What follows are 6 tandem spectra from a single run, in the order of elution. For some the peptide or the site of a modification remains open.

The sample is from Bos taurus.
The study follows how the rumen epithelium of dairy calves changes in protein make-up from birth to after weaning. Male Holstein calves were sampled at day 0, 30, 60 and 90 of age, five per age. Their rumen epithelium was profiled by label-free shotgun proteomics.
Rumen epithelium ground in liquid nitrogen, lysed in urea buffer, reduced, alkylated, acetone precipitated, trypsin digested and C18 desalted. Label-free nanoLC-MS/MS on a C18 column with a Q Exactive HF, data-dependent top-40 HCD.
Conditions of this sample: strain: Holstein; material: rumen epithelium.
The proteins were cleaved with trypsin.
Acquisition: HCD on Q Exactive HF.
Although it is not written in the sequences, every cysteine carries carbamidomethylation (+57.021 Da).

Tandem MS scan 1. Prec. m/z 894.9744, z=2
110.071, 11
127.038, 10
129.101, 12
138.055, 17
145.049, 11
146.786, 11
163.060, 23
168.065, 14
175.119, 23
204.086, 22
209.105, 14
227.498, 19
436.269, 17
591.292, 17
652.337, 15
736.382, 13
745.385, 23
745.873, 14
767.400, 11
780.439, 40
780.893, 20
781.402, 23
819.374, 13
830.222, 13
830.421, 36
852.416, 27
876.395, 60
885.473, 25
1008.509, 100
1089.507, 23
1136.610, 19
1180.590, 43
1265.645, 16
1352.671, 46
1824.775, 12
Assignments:
mz,ion
1008.509,y10
1352.671,y13
780.439,b7
830.421,y16^2
885.473,precursor-H2O^2
745.385,y14^2
175.119,y1
780.893,y15^2
1136.610,y11
436.269,b4
1265.645,y12
652.337,b6
209.105,internal AH
736.382,y14-H2O^2
767.400,y7
110.071,immonium H
Shortlist:
* KVAHSEKPGSTSAVSFR picked at isotope +1	0.99

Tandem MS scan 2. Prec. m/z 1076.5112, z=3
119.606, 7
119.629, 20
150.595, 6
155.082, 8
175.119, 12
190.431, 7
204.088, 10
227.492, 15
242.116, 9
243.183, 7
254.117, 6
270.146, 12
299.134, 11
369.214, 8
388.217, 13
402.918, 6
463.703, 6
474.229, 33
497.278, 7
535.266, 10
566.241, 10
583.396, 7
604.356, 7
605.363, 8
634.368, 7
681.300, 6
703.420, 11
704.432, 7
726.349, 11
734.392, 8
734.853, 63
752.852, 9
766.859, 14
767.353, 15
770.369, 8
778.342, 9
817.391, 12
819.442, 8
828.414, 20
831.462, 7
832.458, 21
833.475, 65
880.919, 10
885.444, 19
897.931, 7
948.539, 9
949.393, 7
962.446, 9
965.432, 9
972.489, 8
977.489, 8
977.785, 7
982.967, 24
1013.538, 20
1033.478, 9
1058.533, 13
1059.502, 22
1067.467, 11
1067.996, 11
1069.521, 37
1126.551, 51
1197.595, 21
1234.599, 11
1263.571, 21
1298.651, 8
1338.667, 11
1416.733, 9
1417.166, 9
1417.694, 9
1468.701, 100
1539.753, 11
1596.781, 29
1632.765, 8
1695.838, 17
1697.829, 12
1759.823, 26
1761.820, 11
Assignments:
mz,ion
1468.701,y16
734.853,y16^2
1126.551,y12
1069.521,y11
474.229,y4
1596.781,y18
1759.823,b20
1059.502,b12-H2O
1197.595,y13
1263.571,b14
828.414,y8
885.444,y9
1695.838,y19
766.859,b17^2
175.119,y1
270.146,internal P[+15.9949]GV
299.134,b4
726.349,y16-NH3^2
1539.753,y17
535.266,y11^2
965.432,b22^2
242.116,b3
778.342,b9
770.369,y17^2
972.489,y10
369.214,internal P[+15.9949]GVV
155.082,b2
1298.651,y14
949.393,b11
Shortlist:
* GPSGPP[+15.9949]GPDGNKGEP[+15.9949]GVVGAP[+15.9949]GTAGPSGPSGLP[+15.9949]GER	0.65

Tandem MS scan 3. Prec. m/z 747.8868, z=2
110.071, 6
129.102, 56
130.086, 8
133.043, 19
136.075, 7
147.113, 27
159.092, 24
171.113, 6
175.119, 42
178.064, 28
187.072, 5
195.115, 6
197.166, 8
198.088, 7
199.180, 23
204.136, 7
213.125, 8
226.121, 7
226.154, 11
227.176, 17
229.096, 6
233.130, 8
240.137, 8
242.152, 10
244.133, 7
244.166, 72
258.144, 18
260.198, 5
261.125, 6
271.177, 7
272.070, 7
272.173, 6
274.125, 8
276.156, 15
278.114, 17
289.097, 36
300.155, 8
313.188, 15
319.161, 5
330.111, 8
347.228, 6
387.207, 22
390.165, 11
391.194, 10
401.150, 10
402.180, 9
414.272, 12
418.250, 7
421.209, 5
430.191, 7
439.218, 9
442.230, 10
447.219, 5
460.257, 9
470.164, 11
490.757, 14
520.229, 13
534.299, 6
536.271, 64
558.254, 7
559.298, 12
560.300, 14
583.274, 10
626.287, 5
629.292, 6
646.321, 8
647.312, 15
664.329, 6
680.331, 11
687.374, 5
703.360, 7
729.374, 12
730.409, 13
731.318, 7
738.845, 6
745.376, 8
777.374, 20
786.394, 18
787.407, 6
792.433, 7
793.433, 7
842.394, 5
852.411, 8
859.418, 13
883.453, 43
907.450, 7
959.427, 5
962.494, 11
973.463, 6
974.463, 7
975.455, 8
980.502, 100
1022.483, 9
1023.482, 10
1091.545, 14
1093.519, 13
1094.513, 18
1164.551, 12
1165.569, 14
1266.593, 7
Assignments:
mz,ion
980.502,y9
129.102,y1-H2O
883.453,y8
147.113,y1
199.180,a2
387.207,b3
133.043,immonium C(cam)
786.394,y7
227.176,b2
1091.545,y10-NH3
490.757,y9^2
560.300,y5
680.331,internal PPEIQN[+0.9840]
962.494,y9-H2O
583.274,internal PEIQN[+0.9840]
442.230,y8^2
402.180,internal LCQ
130.086,y1-NH3
204.136,y2
430.191,y4-NH3
421.209,internal PPPE
319.161,y3
626.287,y11-NH3^2
447.219,y4
Shortlist:
* ILCQPPPEIQN[+0.9840]GK	0.99

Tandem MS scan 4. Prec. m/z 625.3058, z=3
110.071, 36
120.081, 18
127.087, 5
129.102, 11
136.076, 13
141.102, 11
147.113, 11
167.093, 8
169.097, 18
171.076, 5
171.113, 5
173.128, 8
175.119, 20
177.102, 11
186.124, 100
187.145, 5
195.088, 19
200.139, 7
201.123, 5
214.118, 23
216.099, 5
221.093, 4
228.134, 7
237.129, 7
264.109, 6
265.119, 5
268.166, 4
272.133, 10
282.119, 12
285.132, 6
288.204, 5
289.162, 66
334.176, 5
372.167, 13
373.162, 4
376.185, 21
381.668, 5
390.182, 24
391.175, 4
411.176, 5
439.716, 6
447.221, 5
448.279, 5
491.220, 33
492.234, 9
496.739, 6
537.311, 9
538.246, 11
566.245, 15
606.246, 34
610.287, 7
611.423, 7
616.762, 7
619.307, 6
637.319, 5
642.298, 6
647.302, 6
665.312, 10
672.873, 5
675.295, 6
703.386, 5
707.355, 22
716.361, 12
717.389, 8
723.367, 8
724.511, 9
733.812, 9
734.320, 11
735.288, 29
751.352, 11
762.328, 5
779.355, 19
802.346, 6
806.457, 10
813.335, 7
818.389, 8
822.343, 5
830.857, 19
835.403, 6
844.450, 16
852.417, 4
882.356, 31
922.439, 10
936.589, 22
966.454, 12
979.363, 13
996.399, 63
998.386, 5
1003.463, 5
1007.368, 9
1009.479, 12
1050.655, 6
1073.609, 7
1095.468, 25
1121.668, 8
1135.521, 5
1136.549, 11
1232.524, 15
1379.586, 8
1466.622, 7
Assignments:
mz,ion
707.355,y7
136.076,immonium Y
1009.479,y10
734.320,b6-NH3
147.113,y1
129.102,y1-H2O
751.352,b6
922.439,y9
818.389,y8-NH3
835.403,y8
496.739,y10-NH3^2
619.307,precursor-NH3^3
265.119,b2
448.279,y4
Shortlist:
* YTLNMQISSQGSDSTLK picked at isotope +1	0.90

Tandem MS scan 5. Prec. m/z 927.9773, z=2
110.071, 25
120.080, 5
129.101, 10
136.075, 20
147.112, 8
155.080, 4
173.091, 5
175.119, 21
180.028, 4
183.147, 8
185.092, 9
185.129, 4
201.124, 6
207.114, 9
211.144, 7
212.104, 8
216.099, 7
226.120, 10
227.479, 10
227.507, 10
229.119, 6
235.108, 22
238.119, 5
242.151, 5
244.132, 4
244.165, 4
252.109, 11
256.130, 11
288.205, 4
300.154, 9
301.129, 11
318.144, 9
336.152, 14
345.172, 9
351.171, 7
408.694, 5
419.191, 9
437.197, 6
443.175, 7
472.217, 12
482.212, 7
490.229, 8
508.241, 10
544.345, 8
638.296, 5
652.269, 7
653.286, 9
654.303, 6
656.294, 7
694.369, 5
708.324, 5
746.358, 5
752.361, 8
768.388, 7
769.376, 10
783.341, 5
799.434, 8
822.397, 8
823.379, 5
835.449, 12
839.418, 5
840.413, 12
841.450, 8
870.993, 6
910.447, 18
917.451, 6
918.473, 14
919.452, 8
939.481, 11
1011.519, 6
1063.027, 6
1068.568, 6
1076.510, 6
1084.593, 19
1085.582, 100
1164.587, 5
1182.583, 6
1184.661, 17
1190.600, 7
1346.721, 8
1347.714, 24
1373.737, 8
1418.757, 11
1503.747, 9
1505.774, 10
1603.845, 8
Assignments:
mz,ion
1085.582,y10
1347.714,y12
235.108,b2
136.075,immonium Y
1184.661,y11
336.152,b3
1418.757,y13
508.241,b5
129.101,y1-H2O
207.114,a2
318.144,b3-H2O
419.191,b4-H2O
653.286,b6-H2O
147.112,y1
544.345,y5
490.229,b5-H2O
752.361,b7-H2O
443.175,internal PSEQ[+0.9840]
1068.568,y10-NH3
437.197,b4
Shortlist:
* YATTAYVPSEQ[+0.9840]VNLAVK	0.85
* YATTAYVPSEQVN[+0.9840]LAVK	0.10
These differ only in where the modification sits.

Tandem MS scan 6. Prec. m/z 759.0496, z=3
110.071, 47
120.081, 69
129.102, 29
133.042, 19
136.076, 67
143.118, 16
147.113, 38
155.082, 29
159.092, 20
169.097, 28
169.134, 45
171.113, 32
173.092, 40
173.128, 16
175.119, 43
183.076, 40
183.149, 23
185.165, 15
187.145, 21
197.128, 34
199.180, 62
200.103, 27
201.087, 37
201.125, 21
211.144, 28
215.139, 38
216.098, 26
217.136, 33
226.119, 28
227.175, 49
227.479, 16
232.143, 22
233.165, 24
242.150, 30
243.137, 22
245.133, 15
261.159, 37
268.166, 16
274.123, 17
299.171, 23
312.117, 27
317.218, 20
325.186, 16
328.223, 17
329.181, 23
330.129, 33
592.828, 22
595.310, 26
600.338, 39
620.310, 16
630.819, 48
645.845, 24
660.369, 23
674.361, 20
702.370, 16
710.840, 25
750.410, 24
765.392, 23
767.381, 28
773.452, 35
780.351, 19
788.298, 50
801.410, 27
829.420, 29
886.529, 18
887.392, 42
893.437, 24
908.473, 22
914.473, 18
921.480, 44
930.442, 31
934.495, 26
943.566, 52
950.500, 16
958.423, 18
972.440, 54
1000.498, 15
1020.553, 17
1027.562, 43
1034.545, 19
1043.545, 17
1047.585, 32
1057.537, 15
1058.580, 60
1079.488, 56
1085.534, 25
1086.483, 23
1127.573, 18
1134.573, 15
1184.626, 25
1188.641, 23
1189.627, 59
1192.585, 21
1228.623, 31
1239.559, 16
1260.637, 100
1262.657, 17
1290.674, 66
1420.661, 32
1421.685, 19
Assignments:
mz,ion
1260.637,y11
120.081,immonium F
630.819,y11^2
110.071,immonium H
183.076,b2-H2O
173.092,a2
147.113,y1
261.159,y3
201.087,b2
330.129,b3
1420.661,y12
129.102,y1-H2O
767.381,y13^2
312.117,b3-H2O
710.840,y12^2
750.410,y7
299.171,internal QAV
133.042,immonium C(cam)
1034.545,y9
325.186,y6^2
Shortlist:
* EAELQAVLCPEFHTQFLGGK picked at isotope +1	0.98